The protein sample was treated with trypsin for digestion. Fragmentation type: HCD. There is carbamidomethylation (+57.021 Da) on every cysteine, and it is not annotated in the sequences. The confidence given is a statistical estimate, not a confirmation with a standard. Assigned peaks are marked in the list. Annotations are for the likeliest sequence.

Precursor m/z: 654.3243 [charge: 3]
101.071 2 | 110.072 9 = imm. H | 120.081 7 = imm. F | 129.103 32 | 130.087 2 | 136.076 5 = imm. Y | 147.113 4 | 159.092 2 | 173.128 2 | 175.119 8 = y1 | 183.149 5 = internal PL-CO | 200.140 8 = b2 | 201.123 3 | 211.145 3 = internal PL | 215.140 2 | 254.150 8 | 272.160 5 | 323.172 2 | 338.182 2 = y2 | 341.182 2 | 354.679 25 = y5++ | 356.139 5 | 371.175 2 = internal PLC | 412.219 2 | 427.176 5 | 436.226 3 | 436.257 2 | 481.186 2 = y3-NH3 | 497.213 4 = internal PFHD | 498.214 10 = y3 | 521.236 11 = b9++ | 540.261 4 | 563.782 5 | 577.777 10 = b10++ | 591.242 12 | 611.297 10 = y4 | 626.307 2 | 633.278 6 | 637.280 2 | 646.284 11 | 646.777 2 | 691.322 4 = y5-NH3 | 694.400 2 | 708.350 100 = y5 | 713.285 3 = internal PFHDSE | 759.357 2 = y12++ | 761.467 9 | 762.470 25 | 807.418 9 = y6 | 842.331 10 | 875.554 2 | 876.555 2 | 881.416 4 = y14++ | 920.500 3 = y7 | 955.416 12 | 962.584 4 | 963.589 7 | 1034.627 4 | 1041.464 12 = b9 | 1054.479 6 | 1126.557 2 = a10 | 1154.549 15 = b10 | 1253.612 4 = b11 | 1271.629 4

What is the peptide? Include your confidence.
AKPFHDSEELVPLCYR
Reliability: secure, 99%

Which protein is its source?
Intraflagellar transport protein 122 homolog (IFT122, Q9HBG6), residues 1044 to 1059.